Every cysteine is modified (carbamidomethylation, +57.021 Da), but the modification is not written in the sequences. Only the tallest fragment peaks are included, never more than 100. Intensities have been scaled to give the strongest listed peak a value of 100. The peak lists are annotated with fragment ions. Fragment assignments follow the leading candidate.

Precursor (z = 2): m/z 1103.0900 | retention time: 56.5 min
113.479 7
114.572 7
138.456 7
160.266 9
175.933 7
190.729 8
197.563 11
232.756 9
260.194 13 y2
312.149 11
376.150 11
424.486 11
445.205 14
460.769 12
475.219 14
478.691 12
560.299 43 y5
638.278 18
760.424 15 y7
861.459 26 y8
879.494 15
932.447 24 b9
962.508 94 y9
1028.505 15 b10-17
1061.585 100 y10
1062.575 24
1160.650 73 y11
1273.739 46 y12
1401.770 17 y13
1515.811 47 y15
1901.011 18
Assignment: LDISFNGGQIVVTTSIGQDLK
Conf.: secure
Other possibilities: none in contention
Elemental formula: C97H161N25O33 | Precursor error: -1.5 ppm | Bond coverage: 10 of 20 | Taxon: Homo sapiens | Precursor neutral mass: 2204.165 Da | Order taken from the database: L1-N6, S15-I16, G17-D19, L20-K21

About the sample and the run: The origin of the sample is Homo sapiens. Digestion enzyme: trypsin. Fragmentation technique: HCD.